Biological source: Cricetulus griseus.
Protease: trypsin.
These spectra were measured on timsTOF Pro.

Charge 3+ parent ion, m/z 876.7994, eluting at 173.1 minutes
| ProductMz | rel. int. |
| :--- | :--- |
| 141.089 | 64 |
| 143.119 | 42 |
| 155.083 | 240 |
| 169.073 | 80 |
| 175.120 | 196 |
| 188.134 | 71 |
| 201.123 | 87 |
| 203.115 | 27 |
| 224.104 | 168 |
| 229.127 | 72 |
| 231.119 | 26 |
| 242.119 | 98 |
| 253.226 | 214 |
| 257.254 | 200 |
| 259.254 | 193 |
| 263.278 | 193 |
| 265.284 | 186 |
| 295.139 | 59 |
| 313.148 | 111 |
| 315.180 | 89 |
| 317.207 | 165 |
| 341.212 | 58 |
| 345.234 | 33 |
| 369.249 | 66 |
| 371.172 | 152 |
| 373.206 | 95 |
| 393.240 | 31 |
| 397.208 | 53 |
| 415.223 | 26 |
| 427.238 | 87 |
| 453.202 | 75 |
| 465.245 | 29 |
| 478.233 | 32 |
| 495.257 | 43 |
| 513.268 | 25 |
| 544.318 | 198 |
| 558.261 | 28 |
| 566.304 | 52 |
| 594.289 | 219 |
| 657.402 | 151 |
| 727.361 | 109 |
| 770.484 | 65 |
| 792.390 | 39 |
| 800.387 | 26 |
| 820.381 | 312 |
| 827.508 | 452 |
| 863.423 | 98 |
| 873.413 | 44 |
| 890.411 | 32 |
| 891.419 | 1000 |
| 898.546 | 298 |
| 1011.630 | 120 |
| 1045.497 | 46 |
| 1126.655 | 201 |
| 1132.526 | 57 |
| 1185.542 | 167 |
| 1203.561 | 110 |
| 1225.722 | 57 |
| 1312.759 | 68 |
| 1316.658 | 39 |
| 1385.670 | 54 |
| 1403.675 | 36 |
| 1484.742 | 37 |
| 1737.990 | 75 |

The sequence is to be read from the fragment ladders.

The precursor at m/z 876.7994, charge 3+, has a neutral mass of 2627.376 Da.

y-ion series, C-terminus onward, starting at 19.018 (water plus a proton):
y1 175.120: +156.102 = R
y? 544.318: +369.198 = an unresolved gap
y? 657.402: +113.084 = L/I
y? 770.484: +113.082 = L/I
y? 827.508: +57.024 = G
y? 898.546: +71.038 = A
y? 1011.630: +113.084 = L/I
y? 1126.655: +115.025 = D
y? 1225.722: +99.067 = V
y? 1312.759: +87.037 = S
y? 1737.990: +425.231 = an unresolved gap
Gap between the last y ion and the whole peptide (MH+): 890.39 = an unresolved gap

The b ladder begins at 1.007 (a proton) and is read from the N-terminus:
b1 465.245: +464.238 = C(+57.02) with the terminal +304.21
b2 594.289: +129.044 = E
b4 820.381: +226.092 = maybe E + P; order not shown
b5 891.419: +71.038 = A
b7 1045.497: +154.078 = maybe G + P; order not shown
b8 1132.526: +87.029 = S
b9 1203.561: +71.035 = A
b10 1316.658: +113.097 = L/I
b11 1403.675: +87.017 = S

What the steps support is (tmtpro)-C(cam)E(226.092 Da)A(154.078 Da)SALSVDLAGLL(369.198 Da)R; they leave the rest open. Any L could be I.

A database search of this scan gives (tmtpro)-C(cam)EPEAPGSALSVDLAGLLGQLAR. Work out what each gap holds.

- PE: calculated 226.095, observed 226.092
- PG: calculated 154.074, observed 154.078
- GQLA: calculated 369.201, observed 369.198
The whole peptide comes to 2627.391 Da, against 2627.376 measured.

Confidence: very strong
Identified fragments:
155.083 → int. PG
175.120 → y1
201.123 → int. LS
229.127 → y2-NH3
313.148 → int. APGS
465.245 → b1
513.268 → int. PGSALS
544.318 → y5
594.289 → b2
657.402 → y6
770.484 → y7
792.390 → a4
820.381 → b4
827.508 → y8
863.423 → a5
873.413 → b5-H2O
891.419 → b5
898.546 → y9
1011.630 → y10
1045.497 → b7
1126.655 → y11
1132.526 → b8
1185.542 → b9-H2O
1203.561 → b9
1225.722 → y12
1312.759 → y13
1316.658 → b10
1385.670 → b11-H2O
1403.675 → b11
1484.742 → b12-H2O
1737.990 → y18